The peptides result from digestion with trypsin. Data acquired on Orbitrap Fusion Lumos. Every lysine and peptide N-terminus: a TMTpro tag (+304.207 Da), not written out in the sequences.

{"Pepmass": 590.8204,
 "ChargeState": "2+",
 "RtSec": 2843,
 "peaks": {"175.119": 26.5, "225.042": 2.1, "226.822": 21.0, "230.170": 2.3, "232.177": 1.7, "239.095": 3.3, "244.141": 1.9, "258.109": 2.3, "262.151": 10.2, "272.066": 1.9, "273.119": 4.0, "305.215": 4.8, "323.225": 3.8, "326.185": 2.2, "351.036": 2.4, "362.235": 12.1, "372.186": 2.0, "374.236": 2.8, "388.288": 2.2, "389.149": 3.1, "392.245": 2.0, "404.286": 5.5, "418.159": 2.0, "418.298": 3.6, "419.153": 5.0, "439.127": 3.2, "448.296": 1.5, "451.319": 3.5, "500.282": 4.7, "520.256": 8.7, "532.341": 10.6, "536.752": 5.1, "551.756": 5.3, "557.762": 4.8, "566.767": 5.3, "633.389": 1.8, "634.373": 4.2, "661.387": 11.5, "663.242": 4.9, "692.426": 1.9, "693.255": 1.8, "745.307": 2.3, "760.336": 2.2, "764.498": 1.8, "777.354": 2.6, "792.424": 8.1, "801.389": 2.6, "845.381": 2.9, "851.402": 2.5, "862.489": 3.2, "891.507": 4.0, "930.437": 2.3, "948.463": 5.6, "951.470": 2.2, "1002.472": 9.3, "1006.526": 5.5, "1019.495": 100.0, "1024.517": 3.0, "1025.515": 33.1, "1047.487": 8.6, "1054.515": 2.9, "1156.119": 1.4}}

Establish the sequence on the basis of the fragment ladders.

The 2+ precursor at m/z 590.8204 corresponds to a neutral mass of 1179.626 Da.

Beginning at water plus a proton (19.018), read the y ions from the C-terminus:
y1 175.119: +156.101 = R
y(n) 520.256: +345.137 = a gap, not read here
y(n) 777.354: +257.098 = perhaps A + W, or E + Q (order unknown)
Whole peptide (MH+) minus the last y ion: 403.28 = V with the terminal +304.21

The b series goes from the N-terminus, and its starting value is a proton (1.007):
b1 404.286: +403.279 = V with the terminal +304.21
b2 532.341: +128.055 = Q
b3 661.387: +129.046 = E
b4 792.424: +131.037 = M
b5 891.507: +99.083 = V
b6 1006.526: +115.019 = D
From the last b ion to the whole peptide (MH+, less water): 156.10 = R

Matched peptide: VQEMVDR. Calculated mass: 1179.624 Da.

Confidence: near certain, 98%
Peaks accounted for:
  175.12 y1+
  273.12 y2-NH3+
  305.22 cleaved tag
  372.19 y3-NH3+
  389.15 int(QEM)
  404.29 b1+
  520.26 y4+
  532.34 b2+
  633.39 a3+
  661.39 b3+
  760.34 y6-NH3+
  777.35 y6+
  792.42 b4+
  891.51 b5+
  1006.53 b6+